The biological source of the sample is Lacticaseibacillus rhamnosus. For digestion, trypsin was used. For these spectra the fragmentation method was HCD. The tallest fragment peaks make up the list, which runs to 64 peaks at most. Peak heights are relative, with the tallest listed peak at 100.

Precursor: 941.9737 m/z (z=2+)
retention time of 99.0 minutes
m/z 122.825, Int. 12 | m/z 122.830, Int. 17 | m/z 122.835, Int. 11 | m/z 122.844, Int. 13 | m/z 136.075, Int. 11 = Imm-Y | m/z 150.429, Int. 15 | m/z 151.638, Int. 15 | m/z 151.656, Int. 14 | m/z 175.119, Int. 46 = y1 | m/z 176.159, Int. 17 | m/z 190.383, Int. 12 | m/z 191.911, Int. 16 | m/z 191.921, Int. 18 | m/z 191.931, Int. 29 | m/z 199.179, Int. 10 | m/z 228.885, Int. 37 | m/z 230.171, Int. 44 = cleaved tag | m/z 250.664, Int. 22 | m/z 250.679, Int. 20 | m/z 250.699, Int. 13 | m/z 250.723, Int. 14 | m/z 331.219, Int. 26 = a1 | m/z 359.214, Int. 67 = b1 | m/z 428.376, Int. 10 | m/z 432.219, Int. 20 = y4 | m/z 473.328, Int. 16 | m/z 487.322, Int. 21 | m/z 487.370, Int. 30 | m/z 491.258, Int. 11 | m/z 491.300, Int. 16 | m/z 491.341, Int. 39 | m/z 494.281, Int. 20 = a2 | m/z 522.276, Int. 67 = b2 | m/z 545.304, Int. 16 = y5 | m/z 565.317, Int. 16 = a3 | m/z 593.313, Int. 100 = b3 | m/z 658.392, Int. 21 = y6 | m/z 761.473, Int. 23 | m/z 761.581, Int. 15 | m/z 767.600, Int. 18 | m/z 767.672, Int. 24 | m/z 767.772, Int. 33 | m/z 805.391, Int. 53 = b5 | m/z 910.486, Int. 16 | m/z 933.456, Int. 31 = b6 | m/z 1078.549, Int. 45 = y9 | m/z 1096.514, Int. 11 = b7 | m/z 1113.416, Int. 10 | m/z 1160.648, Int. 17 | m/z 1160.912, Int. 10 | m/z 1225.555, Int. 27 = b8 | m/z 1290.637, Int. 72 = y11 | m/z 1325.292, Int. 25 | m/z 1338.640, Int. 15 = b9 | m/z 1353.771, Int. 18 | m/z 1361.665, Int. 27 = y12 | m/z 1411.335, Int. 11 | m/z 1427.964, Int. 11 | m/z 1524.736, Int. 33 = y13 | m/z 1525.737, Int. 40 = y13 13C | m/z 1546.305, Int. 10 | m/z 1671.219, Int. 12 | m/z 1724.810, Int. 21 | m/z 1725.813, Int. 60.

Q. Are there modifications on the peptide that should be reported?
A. Yes, the peptide bears a TMT 6/10/11-plex tag on the N-terminus.

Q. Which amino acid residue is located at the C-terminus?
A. R = arginine.

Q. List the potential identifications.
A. [TMT6plex]-EYAPDQYEIIAGER
Est. probability: 0.99

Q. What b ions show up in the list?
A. b1, b2, b3, b5, b6, b7, b8 and b9.